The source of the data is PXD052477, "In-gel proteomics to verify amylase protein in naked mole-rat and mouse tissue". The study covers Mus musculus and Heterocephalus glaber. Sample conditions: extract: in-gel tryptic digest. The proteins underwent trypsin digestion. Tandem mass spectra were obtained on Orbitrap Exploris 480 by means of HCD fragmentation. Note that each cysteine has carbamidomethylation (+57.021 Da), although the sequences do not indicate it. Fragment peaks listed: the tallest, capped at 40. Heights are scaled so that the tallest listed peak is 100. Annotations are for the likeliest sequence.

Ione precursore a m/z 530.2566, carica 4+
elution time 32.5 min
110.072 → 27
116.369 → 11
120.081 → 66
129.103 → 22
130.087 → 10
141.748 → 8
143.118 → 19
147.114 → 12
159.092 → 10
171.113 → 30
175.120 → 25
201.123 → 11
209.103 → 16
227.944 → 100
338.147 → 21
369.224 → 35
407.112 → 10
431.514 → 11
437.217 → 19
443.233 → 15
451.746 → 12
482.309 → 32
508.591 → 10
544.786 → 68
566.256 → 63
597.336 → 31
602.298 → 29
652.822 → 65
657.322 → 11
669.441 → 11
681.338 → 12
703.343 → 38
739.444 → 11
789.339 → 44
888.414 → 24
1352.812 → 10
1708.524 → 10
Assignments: 175.12 -> y1 +R, 451.75 -> y7²⁺, 544.79 -> y8²⁺ +W, 602.30 -> y9²⁺ +D, 652.82 -> y10²⁺ +T, 703.34 -> y11²⁺ +T, 209.10 -> b2 +HA, 338.15 -> b3 +E, 437.22 -> b4 +V, 566.26 -> b5 +E, 443.23 -> y3-NH3, 110.07 -> Imm-H, 120.08 -> Imm-F, 159.09 -> Imm-W
Hits:
1. HAEVEFTTDWQKDAERR | 0.99
Elemental formula: C91H136N28O31
Theoretical neutral mass: 2116.9926 Da
Precursor error: +2.2 ppm
Matched intensity: 49%
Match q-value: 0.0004